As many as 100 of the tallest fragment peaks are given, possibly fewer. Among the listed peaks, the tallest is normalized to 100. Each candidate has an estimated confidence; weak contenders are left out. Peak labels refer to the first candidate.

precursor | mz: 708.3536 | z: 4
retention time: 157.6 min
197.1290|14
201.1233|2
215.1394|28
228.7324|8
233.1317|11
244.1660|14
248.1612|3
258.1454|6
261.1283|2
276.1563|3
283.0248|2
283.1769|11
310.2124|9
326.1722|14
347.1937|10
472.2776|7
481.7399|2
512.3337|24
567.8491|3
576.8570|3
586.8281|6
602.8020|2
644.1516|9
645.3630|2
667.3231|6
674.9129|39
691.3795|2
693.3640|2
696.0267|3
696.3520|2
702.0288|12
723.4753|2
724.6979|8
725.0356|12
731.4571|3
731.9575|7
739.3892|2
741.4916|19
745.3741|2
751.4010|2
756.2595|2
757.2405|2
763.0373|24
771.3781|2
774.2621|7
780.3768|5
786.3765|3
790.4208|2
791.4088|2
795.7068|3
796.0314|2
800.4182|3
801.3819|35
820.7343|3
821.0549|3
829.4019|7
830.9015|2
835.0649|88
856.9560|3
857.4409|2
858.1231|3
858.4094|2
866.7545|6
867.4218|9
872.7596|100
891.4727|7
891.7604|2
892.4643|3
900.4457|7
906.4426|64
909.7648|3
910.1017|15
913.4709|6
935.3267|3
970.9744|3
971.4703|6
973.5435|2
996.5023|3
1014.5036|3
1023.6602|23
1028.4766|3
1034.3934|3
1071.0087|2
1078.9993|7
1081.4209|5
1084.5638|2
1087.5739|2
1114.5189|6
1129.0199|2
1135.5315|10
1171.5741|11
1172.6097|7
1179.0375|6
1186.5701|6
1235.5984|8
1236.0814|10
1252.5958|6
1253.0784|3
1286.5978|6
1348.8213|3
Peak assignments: 197.13 b2-H2O, 215.14 b2, 258.15 y2-H2O, 276.16 y2, 310.21 b3-H2O, 347.19 y3, 481.74 y8^2, 602.80 y10^2, 667.32 y11^2, 724.70 y18^3, 725.04 y18^3 isotope, 763.04 y19^3, 780.38 y13^2, 801.38 y20^3, 830.90 y14^2, 835.06 y21^3, 872.76 y22^3, 906.44 y23^3
Leading candidate: ITITN[Deamidated]DQNRLTPEEIERMVNDAEK - very low / ITITNDQ[Deamidated]NRLTPEEIERMVNDAEK - very low / ITITNDQN[Deamidated]RLTPEEIERMVNDAEK - very low / ITITNDQNR[Deamidated]LTPEEIERMVNDAEK - very low
Same sequence; the site is what is uncertain.
Protein's organism: Mus musculus; Observed mass: 2829.385 Da

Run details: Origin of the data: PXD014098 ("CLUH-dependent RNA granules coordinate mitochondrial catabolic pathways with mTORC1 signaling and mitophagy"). This one is from Mus musculus. The sample: material: primary hepatocytes; genotype: liver-specific Cluh knockout. The digest was prepared with trypsin. These are HCD spectra acquired on Q Exactive.